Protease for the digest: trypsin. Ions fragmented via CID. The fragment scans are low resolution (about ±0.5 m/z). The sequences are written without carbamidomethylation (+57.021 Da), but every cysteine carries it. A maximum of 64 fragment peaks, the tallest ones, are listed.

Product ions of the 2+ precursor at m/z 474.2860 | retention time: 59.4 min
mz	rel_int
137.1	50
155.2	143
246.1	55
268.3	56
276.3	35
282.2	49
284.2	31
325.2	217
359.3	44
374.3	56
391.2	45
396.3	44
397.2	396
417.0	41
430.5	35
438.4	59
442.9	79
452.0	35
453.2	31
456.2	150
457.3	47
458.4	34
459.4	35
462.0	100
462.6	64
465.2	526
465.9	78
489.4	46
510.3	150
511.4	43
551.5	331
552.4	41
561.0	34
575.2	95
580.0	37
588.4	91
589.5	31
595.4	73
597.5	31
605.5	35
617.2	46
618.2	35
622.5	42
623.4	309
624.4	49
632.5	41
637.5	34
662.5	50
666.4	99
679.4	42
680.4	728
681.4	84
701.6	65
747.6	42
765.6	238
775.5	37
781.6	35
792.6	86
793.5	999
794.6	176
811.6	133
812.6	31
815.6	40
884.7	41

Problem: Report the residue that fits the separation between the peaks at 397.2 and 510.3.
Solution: That is a gap of 113.1, so it matches leucine or isoleucine (L/I) (residue mass 113.1).

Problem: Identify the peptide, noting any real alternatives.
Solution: R[Label:13C(6)15N(4)]DDLLGLK[Label:13C(6)15N(2)] 99%

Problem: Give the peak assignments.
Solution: 793.5 = b7, 680.4 = b6, 465.2 = precursor-H2O^2+, 397.2 = b3, 551.5 = y5, 623.4 = b5, 765.6 = a7, 325.2 = y3, 794.6 = b7 isotope, 510.3 = b4, 155.2 = y1, 666.4 = y6, 681.4 = b6 isotope, 595.4 = a5, 438.4 = y4, 268.3 = y2, 662.5 = b6-H2O, 282.2 = b2, 624.4 = b5 isotope, 511.4 = b4 isotope, 552.4 = y5 isotope, 775.5 = b7-H2O

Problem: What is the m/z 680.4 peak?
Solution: The ion at m/z 680.4 is b6, corresponding to the first 6 residues (RDDLLG), charge 1+.

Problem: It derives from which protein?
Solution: DNA-directed RNA polymerase subunit beta' (rpoC, P60284), residues 1159 to 1166.